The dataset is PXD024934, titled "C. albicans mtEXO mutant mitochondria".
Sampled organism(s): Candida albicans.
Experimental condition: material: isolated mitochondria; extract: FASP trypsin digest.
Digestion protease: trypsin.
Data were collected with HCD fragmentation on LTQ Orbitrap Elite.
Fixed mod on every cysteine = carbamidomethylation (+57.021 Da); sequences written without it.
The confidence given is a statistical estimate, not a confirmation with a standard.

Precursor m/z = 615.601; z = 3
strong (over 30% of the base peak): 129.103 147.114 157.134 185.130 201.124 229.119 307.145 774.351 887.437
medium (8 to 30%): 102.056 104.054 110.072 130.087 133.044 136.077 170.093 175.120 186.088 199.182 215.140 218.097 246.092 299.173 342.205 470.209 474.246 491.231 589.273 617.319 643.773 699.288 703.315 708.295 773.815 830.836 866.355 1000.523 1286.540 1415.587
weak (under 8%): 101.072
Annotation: y1 +K (147.114), y2 +C (307.145), y3 +Y (470.209), y10 (1286.540), y10(2+) (643.773), y11 +E (1415.587), y11(2+) (708.295), y12(2+) +M (773.815), y13(2+) +N (830.836), y14(2+) +A (866.355), b2 +LA (185.130), b3 +N (299.173), y1-H2O (129.103), y1-NH3 (130.087), y11-H2O(2+) (699.288), a2 (157.134), imm(E) (102.056), imm(M) (104.054), imm(C(cam)) (133.044), imm(Y) (136.077)
Peptide: LANMESDEEREAYCK, probability 99%
Elemental formula: C74H117N21O30S2 | Explained intensity: 45% | Bonds covered: 8 of 14 | Protein: Obg-like ATPase 1 (YBN5, A0A1D8PDE8) | Residues: 273-287 | Taxon: Candida albicans | Stretches of unproven order: S6-A12
Probably co-isolated: VEIIANDQGNR, charge 2, m/z 614.82; its peaks: y1 (175.120), b2 (229.119), b3 (342.205), y4 (474.246), y5 (589.273), y6 (703.315), y7 (774.351), y8 (887.437), y9 (1000.523)